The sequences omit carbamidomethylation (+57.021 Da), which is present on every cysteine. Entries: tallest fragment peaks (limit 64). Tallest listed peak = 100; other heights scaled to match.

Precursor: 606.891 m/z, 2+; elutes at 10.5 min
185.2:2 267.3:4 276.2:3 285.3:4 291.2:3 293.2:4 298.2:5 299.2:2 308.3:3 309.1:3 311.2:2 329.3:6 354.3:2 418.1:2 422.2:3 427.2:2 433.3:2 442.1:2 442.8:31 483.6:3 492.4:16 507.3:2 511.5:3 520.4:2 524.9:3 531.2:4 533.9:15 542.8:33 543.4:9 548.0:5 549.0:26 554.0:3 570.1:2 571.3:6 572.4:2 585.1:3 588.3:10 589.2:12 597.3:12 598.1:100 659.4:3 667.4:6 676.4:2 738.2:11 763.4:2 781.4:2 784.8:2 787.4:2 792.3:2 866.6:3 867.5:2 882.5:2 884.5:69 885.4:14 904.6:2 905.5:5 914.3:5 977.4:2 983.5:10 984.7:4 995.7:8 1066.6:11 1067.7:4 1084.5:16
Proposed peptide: KTVPQKVTIAK [almost certain]
Chemical formula: C55H101N15O15
Theoretical neutral mass: 1211.7602 Da
Explained intensity: 62%
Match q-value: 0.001
Protein's organism: Homo sapiens
Ion assignments: 531.2 (y_5), 659.4 (y_6), 884.5 (y_8), 442.8 (y_8++), 983.5 (y_9), 492.4 (y_9++), 1084.5 (y_10), 542.8 (y_10++), 781.4 (b_7), 882.5 (b_8), 1066.6 (b_10), 763.4 (b_7-H2O), 977.4 (b_9-H2O), 533.9 (b_10++ or y_10-H2O++), 598.1 (prec-H2O++), 885.4 (y_8 isotope), 984.7 (y_9 isotope), 1067.7 (b_10 isotope)

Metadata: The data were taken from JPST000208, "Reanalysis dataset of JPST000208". Origin (species): Homo sapiens. Recorded for this sample: material: cultured cells; health: colorectal cancer; mixed cell lines: SW480 (non-metastatic) and SW620 (metastatic). enzyme=trypsin. Instrument = LTQ Orbitrap Velos. Low-resolution MS/MS; allow 0.5 m/z on fragment masses.